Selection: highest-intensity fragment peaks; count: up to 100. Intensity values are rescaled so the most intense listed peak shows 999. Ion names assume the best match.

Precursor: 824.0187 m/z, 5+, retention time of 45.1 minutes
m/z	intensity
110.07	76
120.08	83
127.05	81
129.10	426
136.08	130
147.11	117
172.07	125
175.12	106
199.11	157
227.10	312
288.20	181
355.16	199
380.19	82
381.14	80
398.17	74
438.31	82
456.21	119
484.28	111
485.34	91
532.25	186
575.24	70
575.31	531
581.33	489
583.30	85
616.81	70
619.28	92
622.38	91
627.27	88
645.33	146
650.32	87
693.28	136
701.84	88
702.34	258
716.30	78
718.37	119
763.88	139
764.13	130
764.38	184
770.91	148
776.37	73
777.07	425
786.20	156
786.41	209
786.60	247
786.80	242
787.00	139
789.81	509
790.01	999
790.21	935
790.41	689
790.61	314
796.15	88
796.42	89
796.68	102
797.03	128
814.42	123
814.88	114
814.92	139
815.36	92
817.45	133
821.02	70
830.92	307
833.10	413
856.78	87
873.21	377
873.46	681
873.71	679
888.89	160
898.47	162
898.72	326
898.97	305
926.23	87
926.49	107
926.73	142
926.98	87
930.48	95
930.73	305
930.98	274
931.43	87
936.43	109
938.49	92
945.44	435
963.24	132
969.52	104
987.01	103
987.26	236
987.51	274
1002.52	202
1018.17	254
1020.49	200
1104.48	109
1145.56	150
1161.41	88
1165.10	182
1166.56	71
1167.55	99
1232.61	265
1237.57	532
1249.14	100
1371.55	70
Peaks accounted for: 175.12 = y1, 575.31 = y10²⁺, 830.92 = y15²⁺, 938.49 = y17²⁺, 1002.52 = y19²⁺, 1165.10 = y22²⁺, 777.07 = y22³⁺, 1249.14 = y24²⁺, 833.10 = y24³⁺, 856.78 = y25³⁺, 1018.17 = y29³⁺, 789.81 = y37⁵⁺, 172.07 = b2, 398.17 = b4, 627.27 = b6, 381.14 = b4-NH3, 701.84 = b13-NH3²⁺, 110.07 = immonium H, 790.01 = y37⁵⁺ 13C, 790.21 = y37⁵⁺ 13C2, 790.41 = y37⁵⁺ 13C3
Interpretation: GNPEQTPVLKPEEEAPAPEVGASKPEGIDSRPETLHPGR 0.90
PTMs: none
Precursor error: +0.3 ppm
Bond coverage: 12 of 38
Order taken from the database: G1-N2, P3-E4, Q5-T6, P7-K10, P11-E14, P16-A17, P18-V20, G21-A22, S23-K24, P25-D29, S30-G38

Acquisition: The sample was obtained from Homo sapiens. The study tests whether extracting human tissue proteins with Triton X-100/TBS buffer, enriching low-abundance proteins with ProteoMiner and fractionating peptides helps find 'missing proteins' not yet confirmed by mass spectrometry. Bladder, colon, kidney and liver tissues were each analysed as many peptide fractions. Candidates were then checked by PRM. The sample: material: bladder tissue; method: LC-MS/MS, Q Exactive HF. The digestion used trypsin. Acquired with HCD fragmentation.